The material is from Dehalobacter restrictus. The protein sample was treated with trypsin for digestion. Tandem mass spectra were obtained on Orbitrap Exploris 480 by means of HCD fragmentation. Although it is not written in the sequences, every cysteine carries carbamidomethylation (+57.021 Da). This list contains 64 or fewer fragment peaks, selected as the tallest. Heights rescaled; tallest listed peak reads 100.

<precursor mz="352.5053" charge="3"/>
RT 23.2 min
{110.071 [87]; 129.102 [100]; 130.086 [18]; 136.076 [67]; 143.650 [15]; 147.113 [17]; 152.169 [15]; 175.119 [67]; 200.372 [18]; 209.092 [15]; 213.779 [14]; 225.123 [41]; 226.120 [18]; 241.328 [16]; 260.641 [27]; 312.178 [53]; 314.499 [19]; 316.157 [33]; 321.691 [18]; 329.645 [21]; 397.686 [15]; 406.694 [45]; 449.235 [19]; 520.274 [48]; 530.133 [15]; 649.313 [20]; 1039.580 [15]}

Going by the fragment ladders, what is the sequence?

Precursor m/z = 352.5053, charge = 3+, neutral mass = 1054.494 Da.

y series from the C-terminal end, starting value H2O + H+ (19.018):
y1 175.119: +156.101 = R
y2 312.178: +137.059 = H
y3 449.235: +137.057 = H
y4 520.274: +71.039 = A
y5 649.313: +129.039 = E
The gap from the last y ion to the whole peptide (MH+) is 406.19, which corresponds to unidentified residues

Sequence with mass gaps: <gap 406.19>EAHHR.

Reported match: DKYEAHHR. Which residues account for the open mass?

406.19 Da is DKY, whose residues add up to 406.185.
The peptide's calculated mass is 1054.494 Da.

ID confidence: very high, 98%
Peaks accounted for:
110.071  imm. H
136.076  imm. Y
175.119  y1
225.123  y3++
226.120  b2-H2O
260.641  y4++
312.178  y2
316.157  y5-H2O++
397.686  y6-H2O++
406.694  y6++
449.235  y3
520.274  y4
649.313  y5